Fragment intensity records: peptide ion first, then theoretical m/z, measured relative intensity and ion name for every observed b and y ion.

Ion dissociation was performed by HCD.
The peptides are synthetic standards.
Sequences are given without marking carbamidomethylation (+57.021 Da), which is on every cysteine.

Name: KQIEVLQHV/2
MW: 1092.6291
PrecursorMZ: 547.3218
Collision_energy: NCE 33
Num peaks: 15
255.145 100 y2
257.161 13 b2
356.224 3 b6 2+
370.245 11 b3
383.204 13 y3
488.782 9 b8 2+
496.288 21 y4
499.287 5 b4
595.356 18 y5
598.356 14 b5
711.440 16 b6
724.399 21 y6
837.483 44 y7
839.499 33 b7
965.541 17 y8

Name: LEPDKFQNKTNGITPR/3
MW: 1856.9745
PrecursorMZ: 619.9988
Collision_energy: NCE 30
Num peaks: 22
175.119 2 y1
243.134 23 b2
272.172 6 y2
373.219 8 y3
429.721 6 b7 2+
443.759 2 y8 2+
486.303 2 y4
500.780 3 y9 2+
543.325 11 y5
564.810 2 y10 2+
638.344 13 y11 2+
657.368 17 y6
702.391 21 y12 2+
758.416 18 y7
759.905 11 y13 2+
808.431 100 y14 2+
858.436 5 b7
872.952 3 y15 2+
886.510 4 y8
1000.553 6 y9
1128.612 4 y10
1275.680 3 y11

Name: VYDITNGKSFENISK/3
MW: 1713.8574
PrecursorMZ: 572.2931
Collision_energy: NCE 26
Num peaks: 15
147.113 4 y1
234.145 4 y2
263.139 11 b2
378.166 5 b3
461.272 2 y4
562.291 4 y10 2+
612.815 17 y11 2+
669.357 17 y12 2+
726.870 100 y13 2+
737.383 1 y6
808.402 47 y14 2+
824.415 4 y7
1009.531 1 y9
1123.574 1 y10
1224.622 1 y11

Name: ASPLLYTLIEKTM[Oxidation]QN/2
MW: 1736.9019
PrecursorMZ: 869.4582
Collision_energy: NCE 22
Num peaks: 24
256.129 3 b3
261.119 26 y2
369.213 24 b4
408.155 15 y3
482.297 53 b5
509.202 15 y4
637.297 44 y5
645.361 41 b6
739.402 3 b13 2+
746.408 21 b7
766.340 65 y6
790.424 100 y13 2+
803.431 38 b14 2+
859.492 38 b8
879.424 76 y7
972.576 32 b9
992.508 35 y8
1093.556 50 y9
1101.619 21 b10
1229.714 6 b11
1256.619 53 y10
1330.762 9 b12
1369.703 12 y11
1477.797 18 b13

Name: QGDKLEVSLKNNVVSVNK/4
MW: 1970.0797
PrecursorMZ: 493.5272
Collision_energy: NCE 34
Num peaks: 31
147.113 34 y1
186.087 2 b2
224.132 2 y4 2+
261.156 76 y2
273.666 3 y5 2+
301.114 3 b3
360.224 19 y3
372.224 3 y10 3+
437.243 7 y8 2+
447.256 100 y4
477.272 2 y13 3+
485.764 2 b9 2+
501.291 10 y9 2+
546.325 83 y5
549.811 2 b10 2+
557.665 1 y15 3+
557.833 5 y10 2+
601.349 16 y11 2+
606.833 3 b11 2+
615.014 2 y17 3+
645.393 7 y6
650.883 8 y12 2+
663.854 6 b12 2+
671.336 4 b6
715.404 4 y13 2+
759.436 6 y7
770.404 2 b7
771.946 2 y14 2+
873.479 10 y8
970.520 3 b9
1001.574 3 y9

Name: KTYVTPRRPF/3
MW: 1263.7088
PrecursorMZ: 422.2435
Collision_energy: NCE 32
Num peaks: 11
263.139 5 y2
336.701 3 y5 2+
387.224 3 y6 2+
419.240 2 y3
423.745 2 b7 2+
436.759 7 y7 2+
518.290 34 y8 2+
568.814 100 y9 2+
672.394 2 y5
773.442 1 y6
872.510 1 y7

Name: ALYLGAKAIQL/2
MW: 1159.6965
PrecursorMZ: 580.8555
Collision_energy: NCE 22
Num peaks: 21
132.102 13 y1
185.128 26 b2
260.160 27 y2
348.192 73 b3
373.245 3 y3
444.282 2 y4
451.279 4 b9 2+
461.276 29 b4
488.795 33 y9 2+
515.308 41 b10 2+
518.297 7 b5
545.337 2 y10 2+
589.334 8 b6
643.414 12 y6
700.435 100 y7
717.429 6 b7
788.466 12 b8
813.519 42 y8
901.551 49 b9
976.583 30 y9
1029.609 15 b10

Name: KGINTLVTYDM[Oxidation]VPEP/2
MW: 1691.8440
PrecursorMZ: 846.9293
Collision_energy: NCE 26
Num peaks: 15
116.071 13 y1
245.113 3 y2
342.166 100 y3
441.234 3 y4
514.298 2 b5
553.298 6 b10 2+
626.816 19 b11 2+
676.350 6 b12 2+
726.451 21 b7
789.398 3 b14 2+
827.499 7 b8
990.562 6 b9
1105.589 9 b10
1252.624 14 b11
1351.693 52 b12